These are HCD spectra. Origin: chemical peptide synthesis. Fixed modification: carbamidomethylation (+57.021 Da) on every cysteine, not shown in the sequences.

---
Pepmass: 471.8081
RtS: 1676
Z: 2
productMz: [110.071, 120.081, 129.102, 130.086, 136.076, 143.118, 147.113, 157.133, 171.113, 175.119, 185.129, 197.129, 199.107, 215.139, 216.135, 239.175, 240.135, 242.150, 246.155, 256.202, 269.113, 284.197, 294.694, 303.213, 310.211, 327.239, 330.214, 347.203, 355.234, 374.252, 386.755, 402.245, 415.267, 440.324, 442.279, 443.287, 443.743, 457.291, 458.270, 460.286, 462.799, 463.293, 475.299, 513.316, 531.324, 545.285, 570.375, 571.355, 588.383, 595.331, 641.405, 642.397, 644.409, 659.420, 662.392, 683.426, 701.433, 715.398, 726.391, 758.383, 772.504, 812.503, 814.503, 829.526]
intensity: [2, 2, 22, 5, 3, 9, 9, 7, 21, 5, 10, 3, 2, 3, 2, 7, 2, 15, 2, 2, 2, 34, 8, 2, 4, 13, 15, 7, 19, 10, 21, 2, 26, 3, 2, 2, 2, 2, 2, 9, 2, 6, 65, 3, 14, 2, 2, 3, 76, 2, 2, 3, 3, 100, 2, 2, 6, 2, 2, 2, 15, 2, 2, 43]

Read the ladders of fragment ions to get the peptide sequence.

A precursor at m/z 471.8081 with charge 2+ means a neutral mass of 941.602 Da.

Start at 19.018 (water plus a proton) and follow the y series from the C-terminus:
y1 147.113: +128.095 = K
y2 303.213: +156.100 = R
y3 374.252: +71.039 = A
y4 475.299: +101.047 = T
y5 588.383: +113.084 = L/I
y6 659.420: +71.037 = A
y7 772.504: +113.084 = L/I
y8 829.526: +57.022 = G
Subtracting the last y ion from MH+: 113.08 = L/I

b series, read from the N-terminus, beginning at a proton (1.007):
b2 171.113: +170.106 = a gap (could be A + V, or G + L/I, in either order)
b3 284.197: +113.084 = L/I
b4 355.234: +71.037 = A

So the match is LGLAITARK, and its mass works out to 941.602 Da. Caveat: nothing in these steps tells L from I.

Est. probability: 0.99
Peak identities:
y6: 659.420
y5: 588.383
y4: 475.299
y8: 829.526
b3: 284.197
y8^2+: 415.267
y1-H2O: 129.102
b2: 171.113
y7^2+: 386.755
b4: 355.234
y6^2+: 330.214
int(GLA): 242.150
y7: 772.504
a4: 327.239
y3: 374.252
int(LA): 185.129
y1: 147.113
a2: 143.118
y5^2+: 294.694
int(LA-CO): 157.133
parent-NH3^2+: 463.293
y1-NH3: 130.086
int(IT-H2O): 197.129
y6-NH3: 642.397
int(IT): 215.139
y5-NH3: 571.355
parent-H2O^2+: 462.799
y8-NH3: 812.503
y4-NH3: 458.270
y2: 303.213
y5-H2O: 570.375
y4-H2O: 457.291
y6-H2O: 641.405
int(ITAR): 442.279
a3: 256.202